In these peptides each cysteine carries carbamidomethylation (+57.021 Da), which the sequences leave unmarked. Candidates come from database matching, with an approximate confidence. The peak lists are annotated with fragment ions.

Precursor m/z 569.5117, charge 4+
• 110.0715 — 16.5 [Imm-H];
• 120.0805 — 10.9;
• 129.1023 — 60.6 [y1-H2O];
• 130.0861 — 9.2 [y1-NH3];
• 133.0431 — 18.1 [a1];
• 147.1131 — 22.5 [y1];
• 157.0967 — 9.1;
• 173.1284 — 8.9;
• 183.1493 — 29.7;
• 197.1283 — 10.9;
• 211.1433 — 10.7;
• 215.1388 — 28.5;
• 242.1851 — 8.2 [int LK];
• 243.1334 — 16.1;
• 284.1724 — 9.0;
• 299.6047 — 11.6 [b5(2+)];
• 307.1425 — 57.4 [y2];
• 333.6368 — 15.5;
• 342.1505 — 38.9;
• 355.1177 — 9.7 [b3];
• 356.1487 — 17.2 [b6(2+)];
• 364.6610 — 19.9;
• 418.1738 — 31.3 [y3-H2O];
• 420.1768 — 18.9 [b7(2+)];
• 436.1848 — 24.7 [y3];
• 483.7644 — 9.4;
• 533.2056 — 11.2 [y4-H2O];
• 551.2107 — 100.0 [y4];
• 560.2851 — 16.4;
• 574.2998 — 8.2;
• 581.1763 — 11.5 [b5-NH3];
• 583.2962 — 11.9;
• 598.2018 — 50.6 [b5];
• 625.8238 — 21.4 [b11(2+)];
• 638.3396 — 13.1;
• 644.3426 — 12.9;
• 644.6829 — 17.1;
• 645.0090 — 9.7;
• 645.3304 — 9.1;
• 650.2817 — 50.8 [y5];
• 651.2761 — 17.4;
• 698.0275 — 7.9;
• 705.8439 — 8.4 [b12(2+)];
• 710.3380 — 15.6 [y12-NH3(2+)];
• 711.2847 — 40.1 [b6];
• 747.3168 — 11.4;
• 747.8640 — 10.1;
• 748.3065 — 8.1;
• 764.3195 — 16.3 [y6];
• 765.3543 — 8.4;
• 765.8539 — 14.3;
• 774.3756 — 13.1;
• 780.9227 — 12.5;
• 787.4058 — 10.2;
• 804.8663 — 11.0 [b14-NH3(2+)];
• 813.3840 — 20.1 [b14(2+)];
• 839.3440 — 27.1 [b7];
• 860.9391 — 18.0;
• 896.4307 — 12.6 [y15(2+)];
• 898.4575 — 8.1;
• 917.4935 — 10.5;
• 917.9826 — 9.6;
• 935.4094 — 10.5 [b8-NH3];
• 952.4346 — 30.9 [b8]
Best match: CGHENLQLKIGCTNVDECK
Estimated confidence: high
Precursor mass error: -0.6 ppm | Explained intensity: 61% | Observed mass: 2274.018 Da | Order not shown by the fragments: C1-H3, K9-G11

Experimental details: Recorded for this sample: run type: standard. Fragmentation by HCD. Origin: chemical peptide synthesis.